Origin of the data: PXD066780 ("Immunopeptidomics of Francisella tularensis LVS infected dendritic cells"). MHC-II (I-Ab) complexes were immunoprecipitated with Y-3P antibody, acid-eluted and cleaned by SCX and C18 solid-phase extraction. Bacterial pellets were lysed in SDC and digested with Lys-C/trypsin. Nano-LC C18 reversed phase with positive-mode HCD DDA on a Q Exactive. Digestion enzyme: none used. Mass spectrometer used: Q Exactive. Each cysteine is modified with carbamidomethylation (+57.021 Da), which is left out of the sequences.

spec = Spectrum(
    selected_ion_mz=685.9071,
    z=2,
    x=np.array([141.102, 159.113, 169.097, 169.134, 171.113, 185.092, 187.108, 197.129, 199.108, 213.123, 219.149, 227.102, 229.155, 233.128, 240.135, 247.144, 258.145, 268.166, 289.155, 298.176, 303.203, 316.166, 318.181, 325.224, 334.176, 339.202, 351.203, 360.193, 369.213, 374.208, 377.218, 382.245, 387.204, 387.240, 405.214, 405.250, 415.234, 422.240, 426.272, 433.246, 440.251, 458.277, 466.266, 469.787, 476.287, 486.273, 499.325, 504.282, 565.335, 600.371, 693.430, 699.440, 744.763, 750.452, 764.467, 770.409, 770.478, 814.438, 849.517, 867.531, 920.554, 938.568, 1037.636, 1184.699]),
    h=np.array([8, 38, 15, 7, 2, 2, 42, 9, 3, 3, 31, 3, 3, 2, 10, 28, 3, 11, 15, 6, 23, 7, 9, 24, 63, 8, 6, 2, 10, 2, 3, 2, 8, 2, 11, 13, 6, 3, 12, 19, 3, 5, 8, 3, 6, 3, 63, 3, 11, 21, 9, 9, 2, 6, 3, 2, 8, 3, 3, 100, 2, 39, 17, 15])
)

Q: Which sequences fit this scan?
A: SVFVAPAVTPVKGV
Confidence: 99%

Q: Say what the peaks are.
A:
159.11 → a2
169.10 → b2-H2O
169.13 → internal PV-CO
171.11 → internal VA
187.11 → b2
197.13 → internal PV
199.11 → internal TP
219.15 → internal VF-CO
240.14 → internal APA
247.14 → internal VF
268.17 → internal VAP
298.18 → internal VTP
303.20 → y3
316.17 → b3-H2O
318.18 → internal FVA
325.22 → internal PVK
334.18 → b3
339.20 → internal VAPA
369.21 → internal PAVT
382.25 → internal PVKG
405.25 → a4
415.23 → b4-H2O
426.27 → internal TPVK
433.25 → b4
466.27 → internal PAVTP
469.79 → y10(2+)
476.29 → a5
486.27 → b5-H2O
499.33 → y5
504.28 → b5
565.34 → internal PAVTPV
600.37 → y6
699.44 → y7
770.48 → y8
849.52 → y9-H2O
867.53 → y9
920.55 → y10-H2O
938.57 → y10
1037.64 → y11
1184.70 → y12

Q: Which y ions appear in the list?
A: y3, y5, y6, y7, y8, y9, y10, y11 and y12.

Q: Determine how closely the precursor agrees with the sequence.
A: Calc. m/z 685.9057, error +2.0 ppm.